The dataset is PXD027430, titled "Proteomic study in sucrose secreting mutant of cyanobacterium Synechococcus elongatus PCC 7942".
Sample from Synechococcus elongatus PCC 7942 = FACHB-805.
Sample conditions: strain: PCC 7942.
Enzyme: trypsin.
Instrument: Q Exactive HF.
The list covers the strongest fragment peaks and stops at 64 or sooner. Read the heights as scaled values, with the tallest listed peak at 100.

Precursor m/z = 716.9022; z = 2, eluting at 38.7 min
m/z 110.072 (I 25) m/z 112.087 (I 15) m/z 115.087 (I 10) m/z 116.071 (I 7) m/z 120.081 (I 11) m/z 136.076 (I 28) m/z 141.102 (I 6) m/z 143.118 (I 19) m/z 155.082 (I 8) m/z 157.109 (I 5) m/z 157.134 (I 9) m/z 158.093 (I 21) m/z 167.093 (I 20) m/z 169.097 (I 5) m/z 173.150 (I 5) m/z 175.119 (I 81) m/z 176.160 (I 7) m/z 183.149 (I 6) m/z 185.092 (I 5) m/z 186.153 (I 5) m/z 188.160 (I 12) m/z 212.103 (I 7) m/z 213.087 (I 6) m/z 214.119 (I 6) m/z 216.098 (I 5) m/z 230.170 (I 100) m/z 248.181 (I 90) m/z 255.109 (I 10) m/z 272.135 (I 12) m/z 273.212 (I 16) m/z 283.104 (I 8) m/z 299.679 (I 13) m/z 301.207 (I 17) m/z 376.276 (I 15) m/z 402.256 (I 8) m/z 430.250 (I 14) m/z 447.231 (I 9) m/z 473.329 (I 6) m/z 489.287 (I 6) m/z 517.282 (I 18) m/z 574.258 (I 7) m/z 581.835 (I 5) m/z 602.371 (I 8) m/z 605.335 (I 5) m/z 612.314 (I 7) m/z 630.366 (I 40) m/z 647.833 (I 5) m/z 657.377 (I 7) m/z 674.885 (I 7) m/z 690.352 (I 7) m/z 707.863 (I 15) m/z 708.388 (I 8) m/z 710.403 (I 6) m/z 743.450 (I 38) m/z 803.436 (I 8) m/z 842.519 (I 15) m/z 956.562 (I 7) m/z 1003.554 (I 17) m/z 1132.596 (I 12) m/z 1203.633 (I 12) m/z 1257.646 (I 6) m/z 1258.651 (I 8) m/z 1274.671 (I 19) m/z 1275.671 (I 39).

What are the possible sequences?
* [+229.1629]-AESLIVNSTNR (very strong, 99%)

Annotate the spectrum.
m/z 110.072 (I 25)[unassigned] m/z 112.087 (I 15)[imm. R-NH3] m/z 115.087 (I 10)[unassigned] m/z 116.071 (I 7)[unassigned] m/z 120.081 (I 11)[unassigned] m/z 136.076 (I 28)[unassigned] m/z 141.102 (I 6)[unassigned] m/z 143.118 (I 19)[unassigned] m/z 155.082 (I 8)[unassigned] m/z 157.109 (I 5)[y1-H2O] m/z 157.134 (I 9)[unassigned] m/z 158.093 (I 21)[y1-NH3] m/z 167.093 (I 20)[unassigned] m/z 169.097 (I 5)[unassigned] m/z 173.150 (I 5)[unassigned] m/z 175.119 (I 81)[y1] m/z 176.160 (I 7)[unassigned] m/z 183.149 (I 6)[unassigned] m/z 185.092 (I 5)[unassigned] m/z 186.153 (I 5)[unassigned] m/z 188.160 (I 12)[unassigned] m/z 212.103 (I 7)[unassigned] m/z 213.087 (I 6)[unassigned] m/z 214.119 (I 6)[unassigned] m/z 216.098 (I 5)[unassigned] m/z 230.170 (I 100)[tag ion] m/z 248.181 (I 90)[unassigned] m/z 255.109 (I 10)[unassigned] m/z 272.135 (I 12)[y2-NH3] m/z 273.212 (I 16)[a1] m/z 283.104 (I 8)[unassigned] m/z 299.679 (I 13)[unassigned] m/z 301.207 (I 17)[b1] m/z 376.276 (I 15)[unassigned] m/z 402.256 (I 8)[a2] m/z 430.250 (I 14)[b2] m/z 447.231 (I 9)[unassigned] m/z 473.329 (I 6)[unassigned] m/z 489.287 (I 6)[a3] m/z 517.282 (I 18)[b3] m/z 574.258 (I 7)[y5-NH3] m/z 581.835 (I 5)[unassigned] m/z 602.371 (I 8)[a4] m/z 605.335 (I 5)[unassigned] m/z 612.314 (I 7)[unassigned] m/z 630.366 (I 40)[b4] m/z 647.833 (I 5)[unassigned] m/z 657.377 (I 7)[unassigned] m/z 674.885 (I 7)[unassigned] m/z 690.352 (I 7)[y6] m/z 707.863 (I 15)[unassigned] m/z 708.388 (I 8)[p-NH3(2+)] m/z 710.403 (I 6)[unassigned] m/z 743.450 (I 38)[b5] m/z 803.436 (I 8)[y7] m/z 842.519 (I 15)[b6] m/z 956.562 (I 7)[b7] m/z 1003.554 (I 17)[y9] m/z 1132.596 (I 12)[y10] m/z 1203.633 (I 12)[unassigned] m/z 1257.646 (I 6)[unassigned] m/z 1258.651 (I 8)[unassigned] m/z 1274.671 (I 19)[unassigned] m/z 1275.671 (I 39)[unassigned].